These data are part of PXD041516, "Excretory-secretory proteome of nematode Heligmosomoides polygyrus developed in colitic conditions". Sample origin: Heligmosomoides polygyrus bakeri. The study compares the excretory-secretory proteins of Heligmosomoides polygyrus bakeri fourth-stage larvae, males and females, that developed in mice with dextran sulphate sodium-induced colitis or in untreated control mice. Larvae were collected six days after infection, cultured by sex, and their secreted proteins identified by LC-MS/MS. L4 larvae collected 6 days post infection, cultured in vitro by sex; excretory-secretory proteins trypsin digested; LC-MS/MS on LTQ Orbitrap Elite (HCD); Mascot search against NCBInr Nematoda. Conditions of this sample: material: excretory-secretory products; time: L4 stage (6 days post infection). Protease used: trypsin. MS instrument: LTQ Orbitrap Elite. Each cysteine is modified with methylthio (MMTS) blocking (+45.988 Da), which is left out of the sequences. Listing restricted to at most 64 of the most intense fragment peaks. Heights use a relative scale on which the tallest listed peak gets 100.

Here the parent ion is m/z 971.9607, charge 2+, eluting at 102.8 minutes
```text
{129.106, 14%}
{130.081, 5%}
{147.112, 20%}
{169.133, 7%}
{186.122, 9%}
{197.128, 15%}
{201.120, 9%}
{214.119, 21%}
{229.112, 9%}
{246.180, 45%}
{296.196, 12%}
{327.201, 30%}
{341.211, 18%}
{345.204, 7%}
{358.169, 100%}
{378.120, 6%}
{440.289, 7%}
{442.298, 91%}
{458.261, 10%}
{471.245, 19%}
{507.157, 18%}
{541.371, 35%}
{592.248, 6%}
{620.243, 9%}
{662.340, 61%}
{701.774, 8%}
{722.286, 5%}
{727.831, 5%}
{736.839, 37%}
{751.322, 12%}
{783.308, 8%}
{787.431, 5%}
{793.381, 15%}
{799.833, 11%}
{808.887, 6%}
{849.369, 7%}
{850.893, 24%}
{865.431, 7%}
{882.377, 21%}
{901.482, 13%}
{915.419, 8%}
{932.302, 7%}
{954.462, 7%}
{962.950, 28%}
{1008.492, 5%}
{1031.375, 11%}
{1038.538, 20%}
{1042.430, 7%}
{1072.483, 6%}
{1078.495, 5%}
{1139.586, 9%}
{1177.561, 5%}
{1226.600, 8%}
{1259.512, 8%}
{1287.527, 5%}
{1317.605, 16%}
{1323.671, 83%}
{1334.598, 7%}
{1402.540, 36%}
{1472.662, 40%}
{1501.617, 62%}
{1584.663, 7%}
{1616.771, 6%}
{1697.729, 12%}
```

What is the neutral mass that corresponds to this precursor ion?
From (m/z − 1.00728) × 2 we get 1941.907 Da.

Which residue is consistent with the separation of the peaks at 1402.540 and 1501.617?
The separation is 99.077, consistent with valine (V) at residue mass 99.068.

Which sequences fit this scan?
LEDICPSTHNMDVPVVK, almost certain, 99%

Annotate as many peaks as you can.
147.112  y1
169.133  int VP-28
197.128  int VP
246.180  y2
296.196  int VPV
442.298  y4
471.245  b4
507.157  int EDIC
541.371  y5
592.248  a5
620.243  b5
662.340  y12^2
701.774  b12^2
727.831  y13-18^2
736.839  y13^2
787.431  y7
793.381  y14^2
799.833  b14^2
849.369  b15^2
850.893  y15^2
901.482  y8
915.419  y16^2
962.950  parent-18^2
1038.538  y9
1042.430  b9
1139.586  y10
1226.600  y11
1259.512  a11
1287.527  b11
1323.671  y12
1402.540  b12
1472.662  y13
1501.617  b13
1697.729  b15